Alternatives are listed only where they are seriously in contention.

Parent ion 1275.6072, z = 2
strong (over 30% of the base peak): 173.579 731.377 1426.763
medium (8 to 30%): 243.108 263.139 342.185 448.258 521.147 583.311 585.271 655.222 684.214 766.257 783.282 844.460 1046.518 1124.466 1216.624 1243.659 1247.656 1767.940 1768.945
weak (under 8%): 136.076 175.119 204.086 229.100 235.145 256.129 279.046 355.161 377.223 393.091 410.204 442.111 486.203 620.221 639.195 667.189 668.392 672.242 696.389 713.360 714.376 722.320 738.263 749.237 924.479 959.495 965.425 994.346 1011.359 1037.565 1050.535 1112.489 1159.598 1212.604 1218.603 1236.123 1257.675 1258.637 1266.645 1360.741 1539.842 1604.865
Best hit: VYC[Methylthio]ENQPMLPIGLSDIPGEAMVK (99%)
Calculated monoisotopic mass: 2549.2038 Da | Mass error: -1.6 ppm | Bond coverage: 13 of 22 | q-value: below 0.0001 | Neutral mass: 2549.200 Da
Fragment assignments: immonium Y (136.076), PM internal (229.100), a2+ (235.145), NQ internal (243.108), b2+ (263.139), C[Methylthio]E internal (279.046), PML internal (342.185), PGEA internal (355.161), y3+ (377.223), C[Methylthio]EN internal (393.091), YC[Methylthio]E internal (442.111), y4+ (448.258), PGEAM internal (486.203), C[Methylthio]ENQ internal (521.147), PIGLSD internal (583.311), PGEAMV internal (585.271), b5+ (655.222), y7-H2O+ (713.360), y7+ (731.377), b6-NH3+ (766.257), b6+ (783.282), y8+ (844.460), y9+ (959.495), b8-NH3+ (994.346), y10+ (1046.518), b9+ (1124.466), y11+ (1159.598), y12+ (1216.624), y14+ (1426.763), y15+ (1539.842), y17+ (1767.940), y17+ M+1 (1768.945)

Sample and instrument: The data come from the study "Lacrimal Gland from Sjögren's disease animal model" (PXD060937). The sample originates from Mus musculus. Sample conditions: material: lacrimal gland; strain: BALB/c; health: healthy control; time: 38 weeks of age; extract: urea lysate, S-Trap tryptic digest. Protease used: trypsin. Which instrument and fragmentation? Orbitrap Fusion ETD and HCD.